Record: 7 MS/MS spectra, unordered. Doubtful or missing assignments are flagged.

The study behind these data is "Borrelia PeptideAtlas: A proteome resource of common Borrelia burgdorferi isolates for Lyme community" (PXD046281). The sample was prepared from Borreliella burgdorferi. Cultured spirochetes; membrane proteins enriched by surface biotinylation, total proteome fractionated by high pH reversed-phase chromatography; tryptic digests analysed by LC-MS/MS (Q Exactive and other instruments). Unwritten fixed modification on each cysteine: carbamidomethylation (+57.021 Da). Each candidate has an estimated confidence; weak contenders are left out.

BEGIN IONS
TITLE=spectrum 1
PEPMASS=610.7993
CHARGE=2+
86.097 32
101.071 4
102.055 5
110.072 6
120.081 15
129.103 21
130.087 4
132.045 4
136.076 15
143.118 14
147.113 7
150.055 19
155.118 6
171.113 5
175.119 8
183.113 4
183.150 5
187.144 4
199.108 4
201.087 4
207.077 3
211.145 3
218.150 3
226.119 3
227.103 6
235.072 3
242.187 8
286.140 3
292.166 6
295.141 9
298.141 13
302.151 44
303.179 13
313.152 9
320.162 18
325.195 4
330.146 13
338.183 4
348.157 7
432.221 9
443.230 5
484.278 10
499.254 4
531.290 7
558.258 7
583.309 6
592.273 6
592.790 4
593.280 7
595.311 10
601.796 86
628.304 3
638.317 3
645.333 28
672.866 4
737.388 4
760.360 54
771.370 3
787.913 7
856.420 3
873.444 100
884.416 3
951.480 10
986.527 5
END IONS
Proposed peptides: unassigned

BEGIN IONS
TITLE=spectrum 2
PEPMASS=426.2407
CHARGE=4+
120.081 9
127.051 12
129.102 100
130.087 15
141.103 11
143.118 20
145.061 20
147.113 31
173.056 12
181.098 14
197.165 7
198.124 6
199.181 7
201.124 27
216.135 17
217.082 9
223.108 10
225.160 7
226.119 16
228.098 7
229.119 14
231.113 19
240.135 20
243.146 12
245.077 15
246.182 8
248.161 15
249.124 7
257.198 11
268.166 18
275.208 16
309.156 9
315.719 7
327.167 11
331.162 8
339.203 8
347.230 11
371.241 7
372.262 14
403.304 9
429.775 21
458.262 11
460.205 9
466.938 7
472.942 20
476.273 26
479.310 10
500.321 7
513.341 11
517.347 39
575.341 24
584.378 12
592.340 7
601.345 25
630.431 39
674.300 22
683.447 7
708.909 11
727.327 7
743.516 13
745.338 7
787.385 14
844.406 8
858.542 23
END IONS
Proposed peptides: no peptide assigned

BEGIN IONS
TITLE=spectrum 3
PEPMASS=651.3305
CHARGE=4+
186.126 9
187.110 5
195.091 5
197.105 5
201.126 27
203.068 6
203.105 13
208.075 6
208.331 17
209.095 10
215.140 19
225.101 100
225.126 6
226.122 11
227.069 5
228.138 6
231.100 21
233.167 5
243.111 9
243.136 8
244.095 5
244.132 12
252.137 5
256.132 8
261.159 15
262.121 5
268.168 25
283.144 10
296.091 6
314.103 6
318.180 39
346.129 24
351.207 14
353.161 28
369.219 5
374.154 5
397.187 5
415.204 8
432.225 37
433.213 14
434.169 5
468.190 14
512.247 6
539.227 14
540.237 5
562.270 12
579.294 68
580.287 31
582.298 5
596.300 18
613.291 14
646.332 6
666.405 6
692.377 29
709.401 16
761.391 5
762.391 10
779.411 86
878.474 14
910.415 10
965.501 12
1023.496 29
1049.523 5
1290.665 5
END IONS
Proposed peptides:
* SHQN(deam)AKQDLPAVTEDSVSLFNGNK selected as M+2: highly likely, 95%
Monoisotopic mass: 2599.2514 Da
Marked peaks:
- int. SV, 187.110
- a2, 197.105
- int. VT, 201.126
- int. DS, 203.068
- int. TE-CO, 203.105
- b2, 225.101
- int. TE, 231.100
- int. QN(deam), 244.095
- y2-NH3, 244.132
- y2, 261.159
- int. FN, 262.121
- int. PAV, 268.168
- y3, 318.180
- int. TED, 346.129
- b3, 353.161
- int. PAVT, 369.219
- y4-NH3, 415.204
- y4, 432.225
- b4, 468.190
- b9²⁺, 512.247
- b5, 539.227
- b5 iso1, 540.237
- y5-NH3, 562.270
- y5, 579.294
- b11²⁺, 596.300
- int. PAVTED, 613.291
- precursor-H2O⁴⁺, 646.332
- y6, 692.377
- y7-H2O, 761.391
- y7-NH3, 762.391
- y7, 779.411
- y8, 878.474
- b8, 910.415
- y9, 965.501
- b9, 1023.496
- b12, 1290.665

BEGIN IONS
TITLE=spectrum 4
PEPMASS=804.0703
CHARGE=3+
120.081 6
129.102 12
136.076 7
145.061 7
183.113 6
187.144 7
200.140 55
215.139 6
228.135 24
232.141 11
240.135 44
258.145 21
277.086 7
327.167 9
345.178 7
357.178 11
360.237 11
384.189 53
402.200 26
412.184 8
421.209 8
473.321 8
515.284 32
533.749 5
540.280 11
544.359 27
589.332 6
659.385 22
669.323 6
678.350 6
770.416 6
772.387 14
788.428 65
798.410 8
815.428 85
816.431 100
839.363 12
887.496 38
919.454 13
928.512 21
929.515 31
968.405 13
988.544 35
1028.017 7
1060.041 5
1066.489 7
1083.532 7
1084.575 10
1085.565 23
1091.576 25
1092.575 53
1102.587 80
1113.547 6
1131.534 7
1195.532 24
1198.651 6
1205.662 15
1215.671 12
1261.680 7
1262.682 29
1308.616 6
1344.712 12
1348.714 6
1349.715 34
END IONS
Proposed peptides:
* NIEKGTEFM(ox)EINTVEDAIKGR: almost certain, 99%
Monoisotopic mass: 2409.1846 Da
Marked peaks:
- imm(F), 120.081
- a2, 200.140
- b2, 228.135
- y2, 232.141
- int. EK-H2O, 240.135
- int. EK, 258.145
- int. M(ox)E, 277.086
- b3, 357.178
- y3, 360.237
- y4, 473.321
- b9²⁺, 533.749
- y5, 544.359
- y6, 659.385
- y7-H2O, 770.416
- b7, 772.387
- y7, 788.428
- y8, 887.496
- b8, 919.454
- y9, 988.544
- b9, 1066.489
- y19-NH3²⁺, 1083.532
- y10-H2O, 1084.575
- y10-NH3, 1085.565
- y10, 1102.587
- b10-CH4SO, 1131.534
- b10, 1195.532
- y11-NH3, 1198.651
- y11, 1215.671
- b11, 1308.616
- y12, 1344.712

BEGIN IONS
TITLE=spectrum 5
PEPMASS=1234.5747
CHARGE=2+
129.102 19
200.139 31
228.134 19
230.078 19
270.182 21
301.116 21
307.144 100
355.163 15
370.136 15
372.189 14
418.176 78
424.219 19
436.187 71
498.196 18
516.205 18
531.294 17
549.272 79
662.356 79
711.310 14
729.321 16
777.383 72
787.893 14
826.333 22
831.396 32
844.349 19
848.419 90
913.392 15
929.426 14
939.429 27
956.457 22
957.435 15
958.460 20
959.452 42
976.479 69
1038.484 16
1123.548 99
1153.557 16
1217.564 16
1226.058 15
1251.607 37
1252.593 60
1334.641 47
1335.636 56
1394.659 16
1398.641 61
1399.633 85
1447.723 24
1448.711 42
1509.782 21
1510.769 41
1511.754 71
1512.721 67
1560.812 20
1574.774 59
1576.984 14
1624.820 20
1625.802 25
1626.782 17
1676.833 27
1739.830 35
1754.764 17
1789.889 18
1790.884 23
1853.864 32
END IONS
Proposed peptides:
* VDGGASQNN(deam)LLM(ox)QFQADLLECK: highly likely, 90%
* VDGGASQNNLLM(ox)Q(deam)FQADLLECK: less likely, 5%
Monoisotopic mass: 2467.1359 Da
Marked peaks, taking the likeliest candidate:
- y1-H2O, 129.102
- int. NN(deam), 230.078
- int. DGGA, 301.116
- y2, 307.144
- y3-H2O, 418.176
- y3, 436.187
- y4, 549.272
- y5, 662.356
- b8-H2O, 711.310
- b8, 729.321
- y6, 777.383
- b9-H2O, 826.333
- y7-NH3, 831.396
- b9, 844.349
- y7, 848.419
- a10, 929.426
- b10, 957.435
- y8-H2O, 958.460
- y8-NH3, 959.452
- y8, 976.479
- y9, 1123.548
- b12-CH4SO, 1153.557
- precursor-NH3²⁺, 1226.058
- y10, 1251.607
- y11-CH4SO, 1334.641
- y11-CH4SO iso1, 1335.636
- y11, 1398.641
- y11 iso1, 1399.633
- y12-CH4SO, 1447.723
- y12-CH4SO iso1, 1448.711
- y13-CH4SO, 1560.812
- y13, 1624.820
- y13 iso1, 1625.802
- y13 iso2, 1626.782
- y14, 1739.830
- y15-CH4SO, 1789.889
- y15-CH4SO iso1, 1790.884
- y15, 1853.864

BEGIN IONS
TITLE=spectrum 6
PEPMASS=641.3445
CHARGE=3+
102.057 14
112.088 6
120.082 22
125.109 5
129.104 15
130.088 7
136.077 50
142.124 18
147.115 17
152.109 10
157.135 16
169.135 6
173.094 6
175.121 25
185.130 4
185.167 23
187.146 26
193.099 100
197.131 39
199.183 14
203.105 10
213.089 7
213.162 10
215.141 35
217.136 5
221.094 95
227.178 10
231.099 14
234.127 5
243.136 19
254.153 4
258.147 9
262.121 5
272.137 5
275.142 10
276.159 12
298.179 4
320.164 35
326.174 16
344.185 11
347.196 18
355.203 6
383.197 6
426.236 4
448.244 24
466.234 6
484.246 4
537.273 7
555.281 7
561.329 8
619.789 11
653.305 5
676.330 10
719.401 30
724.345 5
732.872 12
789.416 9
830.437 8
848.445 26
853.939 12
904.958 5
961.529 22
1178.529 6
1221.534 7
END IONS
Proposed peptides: no confident match

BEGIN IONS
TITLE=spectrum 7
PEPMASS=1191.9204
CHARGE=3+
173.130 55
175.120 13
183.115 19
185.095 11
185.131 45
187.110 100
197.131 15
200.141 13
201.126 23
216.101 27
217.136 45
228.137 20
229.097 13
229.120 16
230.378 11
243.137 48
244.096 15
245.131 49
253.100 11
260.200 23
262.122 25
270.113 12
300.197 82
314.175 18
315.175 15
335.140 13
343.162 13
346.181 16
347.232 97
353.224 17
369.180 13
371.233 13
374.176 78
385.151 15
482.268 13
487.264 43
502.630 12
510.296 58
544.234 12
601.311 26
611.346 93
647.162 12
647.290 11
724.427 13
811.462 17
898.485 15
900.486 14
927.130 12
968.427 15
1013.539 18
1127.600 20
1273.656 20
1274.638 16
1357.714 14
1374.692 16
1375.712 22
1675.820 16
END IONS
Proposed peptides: no peptide assigned